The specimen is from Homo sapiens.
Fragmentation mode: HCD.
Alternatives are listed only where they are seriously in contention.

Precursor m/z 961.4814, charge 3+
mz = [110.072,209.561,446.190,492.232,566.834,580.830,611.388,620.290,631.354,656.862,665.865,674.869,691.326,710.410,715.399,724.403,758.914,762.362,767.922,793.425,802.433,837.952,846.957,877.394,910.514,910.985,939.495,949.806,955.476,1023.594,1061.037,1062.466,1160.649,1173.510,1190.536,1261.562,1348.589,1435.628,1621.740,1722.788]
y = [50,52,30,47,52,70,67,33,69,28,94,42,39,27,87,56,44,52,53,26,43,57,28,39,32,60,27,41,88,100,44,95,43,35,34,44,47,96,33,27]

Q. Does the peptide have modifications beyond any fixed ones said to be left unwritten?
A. No, none to report.

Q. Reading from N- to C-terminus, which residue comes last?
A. K (lysine).

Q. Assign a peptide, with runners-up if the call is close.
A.
1. ILRLDQGNLHTSVSSAQGQDAAQSEEK - confident

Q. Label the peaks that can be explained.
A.
110.072  immonium H
492.232  y4
580.830  b10++
611.388  b5
620.290  y5
631.354  b11++
665.865  b12-H2O++
674.869  b12++
691.326  y6
715.399  b13-H2O++
724.403  b13++
758.914  b14-H2O++
762.362  y7
767.922  b14++
802.433  b15-H2O++
837.952  b16-H2O++
846.957  b16++
877.394  y8
910.514  b8
910.985  b17++
939.495  b18++
955.476  p-H2O+++
1023.594  b9
1061.037  b20++
1062.466  y10
1160.649  b10
1173.510  y11-NH3
1190.536  y11
1261.562  y12
1348.589  y13
1435.628  y14
1621.740  y16
1722.788  y17

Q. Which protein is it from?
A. Cornulin (CRNN, Q9UBG3), residues 452 to 478.